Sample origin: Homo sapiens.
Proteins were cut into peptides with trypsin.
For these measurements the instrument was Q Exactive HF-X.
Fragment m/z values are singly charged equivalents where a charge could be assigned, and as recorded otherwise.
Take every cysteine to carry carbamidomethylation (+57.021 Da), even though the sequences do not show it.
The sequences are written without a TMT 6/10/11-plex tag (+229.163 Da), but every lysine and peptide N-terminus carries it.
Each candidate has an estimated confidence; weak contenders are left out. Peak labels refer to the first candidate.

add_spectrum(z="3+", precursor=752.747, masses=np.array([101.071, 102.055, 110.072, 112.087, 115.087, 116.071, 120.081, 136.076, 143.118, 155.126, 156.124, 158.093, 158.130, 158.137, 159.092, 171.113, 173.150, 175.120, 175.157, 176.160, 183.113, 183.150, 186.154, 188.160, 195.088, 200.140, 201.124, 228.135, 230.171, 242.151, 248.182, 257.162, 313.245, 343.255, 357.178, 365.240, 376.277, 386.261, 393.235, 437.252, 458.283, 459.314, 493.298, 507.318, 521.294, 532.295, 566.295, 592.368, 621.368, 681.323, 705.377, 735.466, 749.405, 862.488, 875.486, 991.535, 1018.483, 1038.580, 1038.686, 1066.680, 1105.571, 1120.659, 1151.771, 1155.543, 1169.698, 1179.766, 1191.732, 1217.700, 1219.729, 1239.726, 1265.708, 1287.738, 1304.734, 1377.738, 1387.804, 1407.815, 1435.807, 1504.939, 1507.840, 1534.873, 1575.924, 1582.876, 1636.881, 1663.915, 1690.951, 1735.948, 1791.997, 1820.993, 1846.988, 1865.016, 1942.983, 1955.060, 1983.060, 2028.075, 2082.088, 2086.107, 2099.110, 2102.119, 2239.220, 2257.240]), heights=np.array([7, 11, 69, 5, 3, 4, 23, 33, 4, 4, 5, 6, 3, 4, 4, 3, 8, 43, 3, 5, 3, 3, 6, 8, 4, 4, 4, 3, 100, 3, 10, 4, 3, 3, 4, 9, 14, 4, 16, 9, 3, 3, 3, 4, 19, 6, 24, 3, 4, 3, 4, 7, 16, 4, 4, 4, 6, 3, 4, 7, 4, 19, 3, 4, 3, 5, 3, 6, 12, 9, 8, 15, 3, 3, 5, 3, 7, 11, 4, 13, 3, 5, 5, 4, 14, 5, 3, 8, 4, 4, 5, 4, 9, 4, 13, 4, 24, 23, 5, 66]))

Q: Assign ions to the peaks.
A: 101.071: imm Q, 102.055: imm E, 112.087: imm R-NH3, 136.076: imm Y, 158.093: y1-NH3, 175.120: y1, 230.171: tag ion, 257.162: y2-NH3, 357.178: internal QVE, 365.240: a1, 393.235: b1, 437.252: y3, 493.298: a2, 521.294: b2, 566.295: y4, 592.368: a3, 681.323: y5, 749.405: b4, 862.488: b5, 991.535: b6, 1038.580: y6, 1105.571: b7, 1265.708: y8, 1377.738: y9-NH3, 1507.840: y10, 1575.924: b9, 1636.881: y11, 1690.951: b10, 1735.948: y12, 1846.988: y13-NH3, 1955.060: a12, 1983.060: b12

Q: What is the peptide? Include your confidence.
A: YQVELENLKDEYVR
Confidence: 99%

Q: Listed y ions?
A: y1, y3, y4, y5, y6, y8, y10, y11 and y12.

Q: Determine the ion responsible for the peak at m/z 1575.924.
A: m/z 1575.924 = b9; the first 9 residues (YQVELENLK), charge 1+.